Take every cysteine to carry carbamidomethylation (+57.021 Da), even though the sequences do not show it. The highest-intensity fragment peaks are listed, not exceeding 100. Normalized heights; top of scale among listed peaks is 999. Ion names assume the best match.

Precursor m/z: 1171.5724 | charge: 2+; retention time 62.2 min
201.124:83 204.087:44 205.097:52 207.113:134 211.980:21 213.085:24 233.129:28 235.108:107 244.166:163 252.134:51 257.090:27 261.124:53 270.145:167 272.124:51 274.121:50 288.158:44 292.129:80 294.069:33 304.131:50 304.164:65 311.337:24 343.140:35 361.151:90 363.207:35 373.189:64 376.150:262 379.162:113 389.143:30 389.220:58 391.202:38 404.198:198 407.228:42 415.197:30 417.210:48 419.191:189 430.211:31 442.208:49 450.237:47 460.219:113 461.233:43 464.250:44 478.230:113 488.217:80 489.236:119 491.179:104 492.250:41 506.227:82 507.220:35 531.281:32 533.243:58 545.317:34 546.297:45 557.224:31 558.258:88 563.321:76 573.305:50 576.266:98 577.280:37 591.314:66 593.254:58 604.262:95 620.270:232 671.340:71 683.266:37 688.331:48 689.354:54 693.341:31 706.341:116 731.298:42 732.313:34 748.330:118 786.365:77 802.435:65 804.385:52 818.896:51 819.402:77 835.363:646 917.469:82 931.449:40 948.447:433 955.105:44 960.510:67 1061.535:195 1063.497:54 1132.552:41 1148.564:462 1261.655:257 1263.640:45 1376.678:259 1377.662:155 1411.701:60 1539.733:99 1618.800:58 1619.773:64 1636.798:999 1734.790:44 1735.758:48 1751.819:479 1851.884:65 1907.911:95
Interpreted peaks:
mz,ion
201.124,b2
205.097,FG internal
207.113,SF-CO internal
233.129,PY-CO internal
235.108,SF internal
244.166,y2
261.124,PY internal
270.145,b3-H2O
272.124,GVD internal
274.121,SFG-H2O internal
288.158,b3
292.129,SFG internal
304.164,FGV internal
376.150,DPY internal
379.162,SSFG internal
391.202,SFGV internal
404.198,y3
417.210,b4-H2O
419.191,FGVD internal
464.250,a5
489.236,PYDL internal
491.179,DPYD internal
492.250,b5
533.243,y4
563.321,a6
573.305,b6-H2O
576.266,PYDLS internal
591.314,b6
620.270,y5
688.331,b7-H2O
689.354,PYDLSI internal
706.341,b7
731.298,y6-NH3
748.330,y6
818.896,y14^2+
819.402,y14^2+ isotope
835.363,y7
948.447,y8
1061.535,y9
1148.564,y10
1261.655,y11
1376.678,y12
1539.733,y13
1618.800,y14-H2O
1619.773,y14-NH3
1636.798,y14
1734.790,y15-NH3
1751.819,y15
1907.911,y17
Best candidate: LSSFGVDPYDLSIISQSECPK
Posterior probability: 99%
Modified residues: only the fixed ones
Theoretical neutral mass: 2341.1148 Da
Matched intensity: 73%
Bonds covered: 18 of 20
Taxon: Galleria mellonella
Stretches of unproven order: L1-S2, P20-K21

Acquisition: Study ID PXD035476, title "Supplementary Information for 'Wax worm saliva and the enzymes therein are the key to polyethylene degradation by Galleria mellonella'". The material is from Galleria mellonella. Saliva diluted in Tris-Cl/NaCl/DTT/glycerol buffer; tryptic peptides separated on Easy-nLC 1000 with PepMap C18 (15 cm), 60 min gradient; Q Exactive HF, data-dependent top-15 HCD, positive mode; Sequest/Proteome Discoverer search. Recorded for this sample: material: saliva; time: larva; medium: beeswax. Proteolysis: trypsin. For these measurements the instrument was Q Exactive HF.